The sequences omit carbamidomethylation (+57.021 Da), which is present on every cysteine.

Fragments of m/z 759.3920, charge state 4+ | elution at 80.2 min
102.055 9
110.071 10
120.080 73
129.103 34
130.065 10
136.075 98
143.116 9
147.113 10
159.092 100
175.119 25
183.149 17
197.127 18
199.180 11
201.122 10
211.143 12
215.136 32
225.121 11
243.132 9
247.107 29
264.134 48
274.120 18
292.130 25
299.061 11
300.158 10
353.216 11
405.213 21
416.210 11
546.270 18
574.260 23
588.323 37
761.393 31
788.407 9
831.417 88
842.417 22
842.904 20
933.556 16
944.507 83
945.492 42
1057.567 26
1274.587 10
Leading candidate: QYLWLFEEHNVLEYLILAGDHLYR, 90%
Calculated mass: 3033.5389 Da | Precursor mass error: +0.0 ppm | Backbone bonds with an ion: 7 of 23 | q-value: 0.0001 | Precursor neutral mass: 3033.539 Da
Peak identities:
102.055 E immonium
110.071 H immonium
120.080 F immonium
136.075 Y immonium
159.092 W immonium
175.119 y1
225.121 internal LE-H2O
243.132 internal LE
264.134 a2
274.120 b2-H2O
292.130 b2
405.213 b3
416.210 y7++
574.260 b4-NH3
588.323 y4
831.417 y7
842.417 b13-H2O++
842.904 b13-NH3++
944.507 y8
1057.567 y9

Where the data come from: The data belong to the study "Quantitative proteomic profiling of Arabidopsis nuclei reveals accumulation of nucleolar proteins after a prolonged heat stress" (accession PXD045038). This sample is of Arabidopsis thaliana origin. The sample: strain: Col-0; material: seedling nuclei; time: 15-day-old seedlings; medium: MS medium with 1% sucrose; extract: nuclear protein extract. The sample was digested using trypsin. The instrument in this experiment was Q Exactive Plus.